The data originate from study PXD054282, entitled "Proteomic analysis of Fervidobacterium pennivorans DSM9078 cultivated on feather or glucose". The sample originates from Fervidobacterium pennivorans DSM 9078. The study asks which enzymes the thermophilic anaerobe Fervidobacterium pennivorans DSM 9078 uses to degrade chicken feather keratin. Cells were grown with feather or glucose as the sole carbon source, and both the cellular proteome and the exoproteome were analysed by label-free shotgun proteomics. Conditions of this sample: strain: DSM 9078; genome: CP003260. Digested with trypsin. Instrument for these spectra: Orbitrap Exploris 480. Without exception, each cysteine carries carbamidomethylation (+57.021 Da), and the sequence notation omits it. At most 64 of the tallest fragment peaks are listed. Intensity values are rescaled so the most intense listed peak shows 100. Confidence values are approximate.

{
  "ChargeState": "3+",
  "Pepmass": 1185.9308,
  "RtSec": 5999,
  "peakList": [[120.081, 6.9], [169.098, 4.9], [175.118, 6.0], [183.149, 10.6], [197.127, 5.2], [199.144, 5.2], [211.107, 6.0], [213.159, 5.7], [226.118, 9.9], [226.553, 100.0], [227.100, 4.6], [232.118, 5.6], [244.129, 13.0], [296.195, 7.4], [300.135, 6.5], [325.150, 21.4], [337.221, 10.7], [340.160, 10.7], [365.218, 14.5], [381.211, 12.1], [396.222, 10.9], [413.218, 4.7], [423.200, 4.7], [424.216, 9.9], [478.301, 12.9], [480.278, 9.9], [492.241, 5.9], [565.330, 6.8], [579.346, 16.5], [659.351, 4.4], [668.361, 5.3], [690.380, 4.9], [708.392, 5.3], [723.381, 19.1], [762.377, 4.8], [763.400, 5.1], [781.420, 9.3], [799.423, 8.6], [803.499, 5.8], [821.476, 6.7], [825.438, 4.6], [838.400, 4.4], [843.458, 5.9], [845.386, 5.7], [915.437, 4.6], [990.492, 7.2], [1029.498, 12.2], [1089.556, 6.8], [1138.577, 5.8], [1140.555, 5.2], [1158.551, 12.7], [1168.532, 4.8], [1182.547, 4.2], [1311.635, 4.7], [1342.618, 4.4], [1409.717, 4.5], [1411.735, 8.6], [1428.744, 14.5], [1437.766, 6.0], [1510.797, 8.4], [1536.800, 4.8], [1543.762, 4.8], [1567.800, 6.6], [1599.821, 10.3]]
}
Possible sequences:
  [Gln->pyro-Glu]-QVNVPAMIVFINKVDM[Oxidation]VDDPELVDLVEMEVR | 0.50
  [Gln->pyro-Glu]-QVNVPAM[Oxidation]IVFINKVDMVDDPELVDLVEMEVR | 0.40
Protein's organism: Fervidobacterium pennivorans | Measured neutral mass: 3554.771 Da
Fragment matches (top candidate): 120.08 -> imm F, 175.12 -> y1, 211.11 -> b2, 325.15 -> b3, 396.22 -> a4, 424.22 -> b4, 762.38 -> y6, 990.49 -> y8, 1089.56 -> y9, 1428.74 -> y12, 1437.77 -> b13, 1543.76 -> y13